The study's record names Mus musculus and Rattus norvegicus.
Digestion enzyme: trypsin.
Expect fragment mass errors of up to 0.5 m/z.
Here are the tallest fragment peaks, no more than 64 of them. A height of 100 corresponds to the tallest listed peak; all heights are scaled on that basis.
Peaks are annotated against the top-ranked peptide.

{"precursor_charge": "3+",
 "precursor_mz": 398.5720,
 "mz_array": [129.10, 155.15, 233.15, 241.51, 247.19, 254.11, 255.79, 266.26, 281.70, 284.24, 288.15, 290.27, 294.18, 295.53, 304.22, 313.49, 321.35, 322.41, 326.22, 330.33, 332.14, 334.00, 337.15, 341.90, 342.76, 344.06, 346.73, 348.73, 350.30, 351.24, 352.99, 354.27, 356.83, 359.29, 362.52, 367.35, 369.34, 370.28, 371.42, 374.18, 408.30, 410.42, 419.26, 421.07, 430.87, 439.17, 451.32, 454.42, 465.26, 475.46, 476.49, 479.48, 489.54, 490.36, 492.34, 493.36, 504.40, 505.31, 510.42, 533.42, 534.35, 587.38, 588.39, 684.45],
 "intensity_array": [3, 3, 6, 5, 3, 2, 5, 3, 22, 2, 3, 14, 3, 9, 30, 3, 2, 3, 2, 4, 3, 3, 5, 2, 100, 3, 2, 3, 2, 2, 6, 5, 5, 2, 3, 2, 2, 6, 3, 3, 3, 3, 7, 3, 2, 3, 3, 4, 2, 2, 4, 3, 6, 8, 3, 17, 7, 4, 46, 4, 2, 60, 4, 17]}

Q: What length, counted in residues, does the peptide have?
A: The peptide is 12 residues long.

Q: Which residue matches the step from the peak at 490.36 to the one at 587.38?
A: The gap is 97.02, which matches proline (P), residue mass 97.05.

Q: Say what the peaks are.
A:
b_6-18^2	295.53
b_6^2	304.22
y_7^2	342.76
y_4	419.26
y_5	490.36
b_5-17	493.36
b_5	510.42
y_6	587.38
y_6 isotope	588.39
y_7	684.45

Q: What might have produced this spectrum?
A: KKGPVPPASGQK (99%)

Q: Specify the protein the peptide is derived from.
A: Tubulin polyglutamylase complex subunit 2 (Tpgs2, Q66JT5, Mus musculus), residues 263 to 274.

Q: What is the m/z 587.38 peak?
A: What appears at m/z 587.38 is y_6, namely the last 6 residues (PASGQK), charge 1+.

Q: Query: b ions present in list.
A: b5 and b6.

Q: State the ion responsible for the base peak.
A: The annotation at m/z 342.76 is y_7^2, which stands for the last 7 residues (PPASGQK), charge 2+.